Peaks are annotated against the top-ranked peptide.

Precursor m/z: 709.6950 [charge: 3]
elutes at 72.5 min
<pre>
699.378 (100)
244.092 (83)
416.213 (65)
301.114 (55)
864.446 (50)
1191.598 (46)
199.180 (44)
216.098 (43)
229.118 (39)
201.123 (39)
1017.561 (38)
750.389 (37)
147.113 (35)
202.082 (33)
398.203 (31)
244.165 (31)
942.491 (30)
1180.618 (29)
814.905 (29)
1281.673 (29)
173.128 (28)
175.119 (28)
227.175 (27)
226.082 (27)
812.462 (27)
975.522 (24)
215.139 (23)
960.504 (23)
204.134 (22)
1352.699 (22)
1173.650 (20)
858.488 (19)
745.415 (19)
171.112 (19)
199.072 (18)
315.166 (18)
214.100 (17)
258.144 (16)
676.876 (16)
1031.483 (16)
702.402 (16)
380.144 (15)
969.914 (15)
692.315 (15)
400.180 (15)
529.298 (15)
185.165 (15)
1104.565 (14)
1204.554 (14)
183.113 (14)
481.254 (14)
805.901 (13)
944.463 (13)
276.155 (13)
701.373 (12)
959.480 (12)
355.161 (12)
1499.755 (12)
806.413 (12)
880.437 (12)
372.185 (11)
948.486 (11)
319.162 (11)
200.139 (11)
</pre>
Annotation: y1 = 147.113; a2 = 216.098; b2-H2O = 226.082; b2 = 244.092; y2-H2O = 258.144; y2 = 276.155; b3 = 301.114; a4 = 372.185; b4 = 400.180; y13(2+) = 750.389; y14-H2O(2+) = 805.901; y14(2+) = 814.905; y15(2+) = 864.446; y17(2+) = 942.491; y9 = 1017.561; y10 = 1180.618; y11 = 1281.673; y12 = 1352.699; y13 = 1499.755
First choice: NEGVVEFATYSDLKNAIEK - 99%
Elemental formula: C94H147N23O33; Calculated mass: 2126.0532 Da; Error: +4.7 ppm; Intensity explained: 36%; Precursor neutral mass: 2126.063 Da; Order not fixed by the main ion series: N1-E2, S11-I17

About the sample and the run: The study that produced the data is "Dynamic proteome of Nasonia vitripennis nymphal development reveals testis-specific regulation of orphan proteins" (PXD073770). The biological material was derived from Nasonia vitripennis. The protein sample was treated with trypsin for digestion. Which instrument? Q Exactive HF.